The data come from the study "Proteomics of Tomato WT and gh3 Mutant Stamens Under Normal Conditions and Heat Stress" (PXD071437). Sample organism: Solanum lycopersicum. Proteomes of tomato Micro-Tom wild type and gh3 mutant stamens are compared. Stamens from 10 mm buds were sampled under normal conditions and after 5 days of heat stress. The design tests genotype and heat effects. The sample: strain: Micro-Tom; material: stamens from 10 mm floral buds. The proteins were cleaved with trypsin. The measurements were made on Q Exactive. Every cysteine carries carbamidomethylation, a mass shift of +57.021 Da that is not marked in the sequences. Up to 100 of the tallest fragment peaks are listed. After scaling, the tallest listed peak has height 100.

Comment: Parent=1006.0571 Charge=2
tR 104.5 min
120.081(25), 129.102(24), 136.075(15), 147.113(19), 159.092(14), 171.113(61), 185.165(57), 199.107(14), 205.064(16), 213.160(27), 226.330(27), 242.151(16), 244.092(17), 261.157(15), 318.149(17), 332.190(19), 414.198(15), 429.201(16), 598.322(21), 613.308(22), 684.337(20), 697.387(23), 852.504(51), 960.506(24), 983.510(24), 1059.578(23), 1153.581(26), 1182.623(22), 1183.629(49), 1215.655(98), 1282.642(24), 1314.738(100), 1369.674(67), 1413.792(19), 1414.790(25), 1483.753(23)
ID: ALGDQLVVGVVSDAEIIANK (confidence 0.90)
Monoisotopic mass: 2010.0997 Da | Explained intensity: 43% | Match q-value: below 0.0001 | Source protein: Ethanolamine-phosphate cytidylyltransferase (LOC101255745, A0A3Q7IIC6) | Location: 72-91 | Protein's organism: Solanum lycopersicum | Observed mass: 2010.100 Da | Order taken from the database: A1-G3, D4-L6, G9-V10, S12-I17
Identified fragments:
129.102 → y1-H2O
147.113 → y1
242.151 → b3
261.157 → y2
332.190 → y3
414.198 → LGDQ internal
429.201 → DAEI internal
598.322 → b6
697.387 → b7
960.506 → y9
1059.578 → y10
1215.655 → y12
1314.738 → y13
1413.792 → y14
1414.790 → y14 iso1